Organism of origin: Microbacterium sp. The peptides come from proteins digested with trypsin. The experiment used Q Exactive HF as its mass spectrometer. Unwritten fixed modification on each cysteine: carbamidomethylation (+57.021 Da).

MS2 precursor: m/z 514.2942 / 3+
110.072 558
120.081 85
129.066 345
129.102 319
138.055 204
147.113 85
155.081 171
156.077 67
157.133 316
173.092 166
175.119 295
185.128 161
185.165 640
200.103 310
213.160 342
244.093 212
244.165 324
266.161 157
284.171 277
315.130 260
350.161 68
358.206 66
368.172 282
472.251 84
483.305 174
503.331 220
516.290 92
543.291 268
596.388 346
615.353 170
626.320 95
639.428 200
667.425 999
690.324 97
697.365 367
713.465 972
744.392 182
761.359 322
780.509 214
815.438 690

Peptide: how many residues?
The peptide is 14 residues long.

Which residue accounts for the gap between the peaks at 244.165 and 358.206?
The match is asparagine (N): gap 114.041, residue mass 114.043.

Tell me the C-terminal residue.
K (lysine).

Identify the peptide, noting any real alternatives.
{"QRVVIAIAM(+15.99)ANNPK": 0.99}

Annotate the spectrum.
* 129.102 = y1-H2O
* 147.113 = y1
* 244.165 = y2
* 358.206 = y3
* 472.251 = y4
* 483.305 = b4
* 543.291 = y5
* 596.388 = b5
* 639.428 = a6
* 667.425 = b6
* 690.324 = y6
* 697.365 = y7-CH4SO
* 761.359 = y7
* 780.509 = b7